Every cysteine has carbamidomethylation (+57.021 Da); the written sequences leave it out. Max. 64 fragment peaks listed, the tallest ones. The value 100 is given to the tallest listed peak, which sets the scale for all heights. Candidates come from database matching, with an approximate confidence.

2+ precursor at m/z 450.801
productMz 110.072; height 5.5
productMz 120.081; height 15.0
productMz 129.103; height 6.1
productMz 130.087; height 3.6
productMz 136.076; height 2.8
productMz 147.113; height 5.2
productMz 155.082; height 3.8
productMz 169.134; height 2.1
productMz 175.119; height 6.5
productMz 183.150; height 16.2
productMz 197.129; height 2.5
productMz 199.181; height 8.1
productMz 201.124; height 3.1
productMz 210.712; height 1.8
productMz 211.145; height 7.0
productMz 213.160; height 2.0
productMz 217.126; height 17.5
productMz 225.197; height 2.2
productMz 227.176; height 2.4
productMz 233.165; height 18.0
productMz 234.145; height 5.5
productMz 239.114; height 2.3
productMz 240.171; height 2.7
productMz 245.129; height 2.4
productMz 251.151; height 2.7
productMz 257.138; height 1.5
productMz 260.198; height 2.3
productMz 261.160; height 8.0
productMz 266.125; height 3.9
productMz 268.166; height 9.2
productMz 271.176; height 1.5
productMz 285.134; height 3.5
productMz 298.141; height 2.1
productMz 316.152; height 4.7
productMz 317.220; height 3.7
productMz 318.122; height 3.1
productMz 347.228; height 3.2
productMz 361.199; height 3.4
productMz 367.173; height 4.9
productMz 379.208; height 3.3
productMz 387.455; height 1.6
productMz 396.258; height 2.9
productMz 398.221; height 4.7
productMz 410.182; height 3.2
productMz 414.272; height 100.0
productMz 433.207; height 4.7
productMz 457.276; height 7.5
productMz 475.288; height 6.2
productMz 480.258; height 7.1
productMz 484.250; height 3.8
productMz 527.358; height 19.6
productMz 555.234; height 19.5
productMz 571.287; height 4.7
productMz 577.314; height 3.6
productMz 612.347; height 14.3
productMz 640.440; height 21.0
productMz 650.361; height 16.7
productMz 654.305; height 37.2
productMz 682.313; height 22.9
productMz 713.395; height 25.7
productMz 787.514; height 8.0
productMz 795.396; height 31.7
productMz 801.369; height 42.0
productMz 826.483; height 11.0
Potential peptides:
* LFIIPGIK - 99%
Mods: none | Molecular formula: C46H77N9O9 | Monoisotopic mass: 899.5844 Da | Bond coverage: 7 of 7 | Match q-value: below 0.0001 | From protein: Hydrolase, NUDIX family protein (BN1205_068460, V4ZKH4) | Neutral mass: 899.587 Da | Order taken from the database: none
Labelled peaks: y_4 at 414.272, y_6 at 640.440, y_5 at 527.358, a_2 at 233.165, immonium F at 120.081, internal IPG at 268.166, b_2 at 261.160, y_7 at 787.514, y_1-H2O at 129.103, y_1 at 147.113, y_3 at 317.220, y_1-NH3 at 130.087, y_2 at 260.198

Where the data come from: Species listed for the study: Homo sapiens and Toxoplasma gondii RH. Sample conditions: strain: RH AP2XII-1 mAID / AP2XI-2 mAID; material: infected human foreskin fibroblast cells; genotype: AP2XII-1 and AP2XI-2 conditional double knockdown (auxin-inducible degron); treatment: indole-3-acetic acid (AP2 depletion); time: 48 h; medium: DMEM with 10% fetal bovine serum. Enzymatic digestion was performed using trypsin. The spectra were recorded on Q Exactive HF.